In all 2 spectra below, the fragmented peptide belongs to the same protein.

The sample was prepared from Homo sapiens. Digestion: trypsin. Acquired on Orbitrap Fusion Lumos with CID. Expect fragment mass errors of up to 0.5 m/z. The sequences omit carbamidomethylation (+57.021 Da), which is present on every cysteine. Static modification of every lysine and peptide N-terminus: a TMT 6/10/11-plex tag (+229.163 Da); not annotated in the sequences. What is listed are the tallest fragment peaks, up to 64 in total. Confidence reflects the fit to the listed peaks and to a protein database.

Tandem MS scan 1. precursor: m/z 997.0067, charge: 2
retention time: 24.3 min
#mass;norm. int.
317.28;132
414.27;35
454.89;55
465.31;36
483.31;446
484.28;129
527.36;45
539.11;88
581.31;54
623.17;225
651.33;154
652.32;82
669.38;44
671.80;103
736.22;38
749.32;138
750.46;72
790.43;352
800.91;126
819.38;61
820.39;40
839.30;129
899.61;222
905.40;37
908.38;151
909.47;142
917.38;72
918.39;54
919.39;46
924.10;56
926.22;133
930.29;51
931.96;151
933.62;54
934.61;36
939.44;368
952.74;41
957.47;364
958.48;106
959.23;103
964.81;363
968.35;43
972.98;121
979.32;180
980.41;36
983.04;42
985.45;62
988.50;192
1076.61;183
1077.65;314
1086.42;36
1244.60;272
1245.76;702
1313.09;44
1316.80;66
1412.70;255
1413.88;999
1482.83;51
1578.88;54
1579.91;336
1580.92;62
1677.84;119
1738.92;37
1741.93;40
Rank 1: SPS[Phospho]PAPAPAPAAAAGPPTR
Conf.: probable
Peak identities: b1 = 317.28, b2 = 414.27, y10²⁺ = 454.89, b3-H3PO4 = 483.31, b3-H3PO4 13C = 484.28, y5 = 527.36, y12²⁺ = 539.11, y14²⁺ = 623.17, b5-H3PO4 or y7-H2O = 651.33, y7 = 669.38, b5 = 749.32, b5 13C = 750.46, y17²⁺ = 790.43, b7-H3PO4 = 819.38, b7-H3PO4 13C = 820.39, y18²⁺ = 839.30, b7-H2O = 899.61, y10 = 908.38, b7 = 917.38, b7 13C = 918.39, y11 = 979.32, y11 13C = 980.41, y12 = 1076.61, y14 = 1244.60, y16 = 1412.70, y18-H3PO4 = 1578.88, y17 = 1579.91, y17 13C = 1580.92

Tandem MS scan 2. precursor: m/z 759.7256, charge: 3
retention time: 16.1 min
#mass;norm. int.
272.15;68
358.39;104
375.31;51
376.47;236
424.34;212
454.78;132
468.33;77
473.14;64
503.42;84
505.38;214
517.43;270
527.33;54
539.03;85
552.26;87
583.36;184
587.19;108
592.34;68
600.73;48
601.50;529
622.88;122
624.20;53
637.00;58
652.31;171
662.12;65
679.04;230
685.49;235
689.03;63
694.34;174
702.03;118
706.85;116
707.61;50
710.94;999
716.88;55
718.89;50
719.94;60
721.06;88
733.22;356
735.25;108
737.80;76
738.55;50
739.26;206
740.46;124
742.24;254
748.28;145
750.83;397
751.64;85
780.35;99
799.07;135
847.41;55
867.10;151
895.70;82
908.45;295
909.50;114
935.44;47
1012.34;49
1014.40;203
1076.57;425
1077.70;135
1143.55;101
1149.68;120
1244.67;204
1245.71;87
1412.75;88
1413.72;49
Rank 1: QRS[Phospho]PSPAPAPAPAAAAGPPTR
Conf.: probable
Alternative assignments: QRSPS[Phospho]PAPAPAPAAAAGPPTR (outside chance)
Localization is not certain.
Peak identities (top candidate): b1 = 358.39, y10²⁺ = 454.78, b7-H3PO4²⁺ = 468.33, y5 = 527.33, y12²⁺ = 539.03, b9-H3PO4²⁺ = 552.26, b3-H3PO4 = 583.36, b10-H3PO4²⁺ = 600.73, b9²⁺ = 601.50, y14²⁺ = 622.88, y7-NH3 = 652.31, b11²⁺ = 685.49, y16²⁺ = 706.85, y17²⁺ = 750.83, y18²⁺ = 799.07, b5-H2O = 847.41, b16-H2O²⁺ = 867.10, b17-H2O²⁺ = 895.70, y10 = 908.45, y10 13C = 909.50, b7-H3PO4 = 935.44, y12 = 1076.57, y12 13C = 1077.70, y14 = 1244.67, y14 13C = 1245.71, y16 = 1412.75, y16 13C = 1413.72

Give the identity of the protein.
Splicing factor, arginine/serine-rich 19 (SCAF1, Q9H7N4).

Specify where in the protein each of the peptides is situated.
QRSPSPAPAPAPAAAAGPPTR (496-516), SPSPAPAPAPAAAAGPPTR (498-516).

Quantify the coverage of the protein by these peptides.
21/1312 residues (2%).